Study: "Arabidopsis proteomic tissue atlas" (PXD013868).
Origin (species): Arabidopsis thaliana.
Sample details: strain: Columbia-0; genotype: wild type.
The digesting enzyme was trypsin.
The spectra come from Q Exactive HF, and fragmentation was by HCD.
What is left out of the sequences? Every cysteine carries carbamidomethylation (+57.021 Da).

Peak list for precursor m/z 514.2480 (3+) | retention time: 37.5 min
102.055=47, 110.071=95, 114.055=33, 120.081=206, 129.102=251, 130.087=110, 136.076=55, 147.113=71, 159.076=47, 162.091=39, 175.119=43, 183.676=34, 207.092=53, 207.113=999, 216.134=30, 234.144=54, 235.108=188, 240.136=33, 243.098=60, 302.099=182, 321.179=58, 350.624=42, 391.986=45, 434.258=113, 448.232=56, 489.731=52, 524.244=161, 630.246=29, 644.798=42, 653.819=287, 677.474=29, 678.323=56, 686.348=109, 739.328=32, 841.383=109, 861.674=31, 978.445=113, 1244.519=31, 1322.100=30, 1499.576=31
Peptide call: SFAEKHYEDLSSK
Conf.: 99%
Modified residues: none | Formula: C68H101N17O24 | Precursor mass error: +1.1 ppm | Cleavages seen: 8 of 12 | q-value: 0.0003 | Neutral mass: 1539.722 Da | Order not fixed by the main ion series: S1-F2, A3-K5, E8-D9
Fragment ions: 147.113 y1; 234.144 y2; 321.179 y3; 434.258 y4; 678.323 y6; 841.383 y7; 978.445 y8; 489.731 y8^2; 653.819 y11^2; 235.108 b2; 129.102 y1-H2O; 130.087 y1-NH3; 216.134 y2-H2O; 207.113 a2; 102.055 immonium E; 110.071 immonium H; 120.081 immonium F; 136.076 immonium Y